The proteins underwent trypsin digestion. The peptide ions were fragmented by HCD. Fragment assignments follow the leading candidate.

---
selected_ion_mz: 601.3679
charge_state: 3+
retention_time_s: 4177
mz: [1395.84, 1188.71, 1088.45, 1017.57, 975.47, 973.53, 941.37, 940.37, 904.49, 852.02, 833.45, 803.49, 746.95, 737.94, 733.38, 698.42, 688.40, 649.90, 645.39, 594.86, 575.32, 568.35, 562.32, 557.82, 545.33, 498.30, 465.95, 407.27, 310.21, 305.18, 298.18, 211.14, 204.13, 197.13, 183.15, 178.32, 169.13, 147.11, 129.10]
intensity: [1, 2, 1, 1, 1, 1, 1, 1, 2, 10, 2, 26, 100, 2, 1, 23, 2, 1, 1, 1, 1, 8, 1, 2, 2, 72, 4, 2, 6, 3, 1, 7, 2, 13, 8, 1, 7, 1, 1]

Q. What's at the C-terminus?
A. It is lysine (K).

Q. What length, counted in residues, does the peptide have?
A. 18 residues.

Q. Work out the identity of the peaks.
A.
y1 +K: 147.11
y2 +G: 204.13
y3 +T: 305.18
y6 +TGV: 562.32
y13^2: 649.90
y14 +P: 1395.84
y14^2: 698.42
y15^2 +P: 746.95
y15^3: 498.30
y16^2 +L: 803.49
y17^2 +P: 852.02
y17^3: 568.35
b2 +VP: 197.13
b3 +L: 310.21
b4 +P: 407.27
y1-18: 129.10
y15-18^2: 737.94
a2: 169.13
internal PL-28: 183.15
internal PL: 211.14
internal PSL: 298.18

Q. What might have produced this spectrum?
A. VPLPPLARPSLVTGVTGK
Chance of being right: 99%
Alternatives: none